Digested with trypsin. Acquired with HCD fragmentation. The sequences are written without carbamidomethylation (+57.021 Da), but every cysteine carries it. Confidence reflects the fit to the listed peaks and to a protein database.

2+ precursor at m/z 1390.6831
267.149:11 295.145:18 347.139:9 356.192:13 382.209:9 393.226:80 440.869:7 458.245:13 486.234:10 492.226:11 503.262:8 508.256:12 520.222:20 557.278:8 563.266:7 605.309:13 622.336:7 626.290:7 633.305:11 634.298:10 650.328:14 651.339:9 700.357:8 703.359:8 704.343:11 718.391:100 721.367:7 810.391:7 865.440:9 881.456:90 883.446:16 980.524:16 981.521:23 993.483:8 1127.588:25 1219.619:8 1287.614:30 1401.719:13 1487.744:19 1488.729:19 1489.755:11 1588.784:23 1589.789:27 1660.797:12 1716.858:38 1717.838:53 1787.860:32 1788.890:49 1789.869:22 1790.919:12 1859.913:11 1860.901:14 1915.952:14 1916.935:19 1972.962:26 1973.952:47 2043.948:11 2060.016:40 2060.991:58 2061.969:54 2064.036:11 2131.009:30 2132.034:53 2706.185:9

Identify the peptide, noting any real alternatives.
FFAGNLASGGAAGATSLCFVYPLDFAR - high, 99%

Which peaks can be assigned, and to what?
267.15 (a2) | 295.15 (b2) | 356.19 (int(AGNL)) | 393.23 (y3) | 508.26 (y4) | 520.22 (b5-NH3) | 622.34 (a6) | 633.31 (b6-NH3) | 650.33 (b6) | 703.36 (b7-H2O) | 704.34 (b7-NH3) | 718.39 (y6) | 721.37 (b7) | 881.46 (y7) | 980.52 (y8) | 993.48 (b11) | 1127.59 (y9) | 1287.61 (y10) | 1487.74 (y12) | 1588.78 (y13) | 1589.79 (y13 isotope) | 1716.86 (y15) | 1787.86 (y16) | 1915.95 (y18) | 1972.96 (y19) | 1973.95 (y19 isotope) | 2060.02 (y20) | 2131.01 (y21)